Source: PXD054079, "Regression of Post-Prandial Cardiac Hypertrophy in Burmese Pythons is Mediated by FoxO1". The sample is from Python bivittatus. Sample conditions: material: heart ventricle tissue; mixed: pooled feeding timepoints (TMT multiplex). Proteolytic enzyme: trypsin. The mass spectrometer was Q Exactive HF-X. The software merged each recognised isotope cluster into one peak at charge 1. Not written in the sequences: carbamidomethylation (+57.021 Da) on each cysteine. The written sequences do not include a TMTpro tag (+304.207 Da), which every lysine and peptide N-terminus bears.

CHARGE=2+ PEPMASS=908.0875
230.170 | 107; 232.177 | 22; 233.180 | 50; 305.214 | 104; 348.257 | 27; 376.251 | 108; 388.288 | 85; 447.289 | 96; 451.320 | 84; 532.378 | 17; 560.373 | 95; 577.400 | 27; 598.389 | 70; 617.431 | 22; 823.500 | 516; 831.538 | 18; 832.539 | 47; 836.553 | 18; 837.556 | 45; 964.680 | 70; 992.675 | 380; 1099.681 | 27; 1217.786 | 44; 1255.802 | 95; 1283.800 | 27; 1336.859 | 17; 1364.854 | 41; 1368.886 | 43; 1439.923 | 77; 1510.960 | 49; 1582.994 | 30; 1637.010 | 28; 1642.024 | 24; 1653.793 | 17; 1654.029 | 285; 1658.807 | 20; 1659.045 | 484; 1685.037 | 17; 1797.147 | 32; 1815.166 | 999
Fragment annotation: y1 = 451.320 | y2 = 598.389 | y4 = 823.500 | y5 = 1255.802 | y6 = 1368.886 | y7 = 1439.923 | b1 = 376.251 | b2 = 447.289 | b3 = 560.373 | b4 = 992.675 | b6 = 1217.786 | b7 = 1364.854 | a1 = 348.257 | a3 = 532.378 | a4 = 964.680 | a7 = 1336.859 | prec = 1815.166 | internal-ALK = 617.431 | whole tag = 305.214
Top candidate: AALKPQFK
Estimated probability: 0.99
Mods: only the fixed ones; Formula: C67[13C]21H146N14[15N]6O19; Bonds covered: 6 of 7